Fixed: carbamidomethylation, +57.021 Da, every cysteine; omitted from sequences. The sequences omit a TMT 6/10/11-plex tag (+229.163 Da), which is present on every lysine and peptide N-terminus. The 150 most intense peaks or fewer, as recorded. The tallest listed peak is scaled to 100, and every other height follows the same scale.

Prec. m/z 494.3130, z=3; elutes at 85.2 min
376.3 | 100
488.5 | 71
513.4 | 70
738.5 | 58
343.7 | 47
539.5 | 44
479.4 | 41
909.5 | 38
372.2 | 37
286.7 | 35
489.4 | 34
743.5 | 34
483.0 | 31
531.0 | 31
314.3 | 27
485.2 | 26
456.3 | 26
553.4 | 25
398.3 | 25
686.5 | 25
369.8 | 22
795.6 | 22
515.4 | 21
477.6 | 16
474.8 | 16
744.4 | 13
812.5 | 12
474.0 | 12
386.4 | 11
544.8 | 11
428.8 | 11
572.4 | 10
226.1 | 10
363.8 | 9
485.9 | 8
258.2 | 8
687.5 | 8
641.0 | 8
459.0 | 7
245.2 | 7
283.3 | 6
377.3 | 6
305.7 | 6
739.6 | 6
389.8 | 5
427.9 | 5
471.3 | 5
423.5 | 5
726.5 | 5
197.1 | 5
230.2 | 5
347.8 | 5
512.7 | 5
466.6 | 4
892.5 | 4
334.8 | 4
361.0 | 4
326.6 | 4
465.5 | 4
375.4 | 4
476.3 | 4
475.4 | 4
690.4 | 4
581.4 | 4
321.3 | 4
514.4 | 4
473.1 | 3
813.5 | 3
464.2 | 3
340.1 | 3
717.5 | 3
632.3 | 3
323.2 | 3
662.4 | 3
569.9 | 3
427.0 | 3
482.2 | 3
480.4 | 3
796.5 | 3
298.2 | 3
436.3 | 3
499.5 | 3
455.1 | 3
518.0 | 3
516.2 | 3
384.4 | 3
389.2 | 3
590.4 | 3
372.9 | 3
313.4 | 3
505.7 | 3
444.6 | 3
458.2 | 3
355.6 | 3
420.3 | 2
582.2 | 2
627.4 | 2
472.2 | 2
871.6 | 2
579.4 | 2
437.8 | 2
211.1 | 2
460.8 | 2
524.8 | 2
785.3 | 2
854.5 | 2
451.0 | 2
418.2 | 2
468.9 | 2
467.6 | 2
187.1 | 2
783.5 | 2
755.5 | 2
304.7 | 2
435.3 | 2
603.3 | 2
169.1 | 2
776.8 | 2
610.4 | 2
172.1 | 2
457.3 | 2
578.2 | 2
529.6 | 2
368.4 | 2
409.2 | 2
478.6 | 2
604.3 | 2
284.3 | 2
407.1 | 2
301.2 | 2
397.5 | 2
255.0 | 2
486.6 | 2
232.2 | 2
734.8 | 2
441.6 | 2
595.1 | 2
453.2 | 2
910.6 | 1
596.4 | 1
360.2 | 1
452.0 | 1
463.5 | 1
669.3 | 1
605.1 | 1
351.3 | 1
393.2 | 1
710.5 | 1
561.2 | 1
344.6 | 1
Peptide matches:
1. ILGPQGNT(-h2o)IK (highly likely, 90%)
Elemental formula: C62[13C]8H119N15[15N]2O17; Calculated monoisotopic mass: 1479.9179 Da; Precursor error: -0.5 ppm; Intensity explained: 54%; Bond coverage: 8 of 9; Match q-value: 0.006; Order not fixed by the main ion series: I1-L2
Peak annotations: 376.3 (y1), 488.5 (prec-18^3), 513.4 (b3 or y8^2), 738.5 (b5), 343.7 (y4^2), 909.5 (b7), 372.2 (y5^2), 286.7 (y3^2), 489.4 (y2), 743.5 (y5), 485.2 (y7^2), 456.3 (b2), 553.4 (b9^2), 398.3 (b6^2), 686.5 (y4), 369.8 (b5^2), 795.6 (b6), 744.4 (y5 13C), 572.4 (y3), 687.5 (y4 13C), 377.3 (y1 13C), 739.6 (b5 13C), 796.5 (b6 13C), 871.6 (y6), 457.3 (b2 13C), 910.6 (b7 13C)

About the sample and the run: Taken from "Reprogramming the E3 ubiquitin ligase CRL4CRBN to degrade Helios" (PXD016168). The biological source of the sample is Homo sapiens. Recorded for this sample: run type: fraction series; strain: Jurkat; material: cells; health: T-cell acute lymphoblastic leukemia cell line; time: 4 hours; tmt channels: vehicle (DMSO) x3, ALV1 1 µM, ALV2 1 µM; fraction: 15. Digest: trypsin. The spectra come from Orbitrap Fusion Lumos, and fragmentation was by CID. The fragment scans are low resolution (about ±0.5 m/z).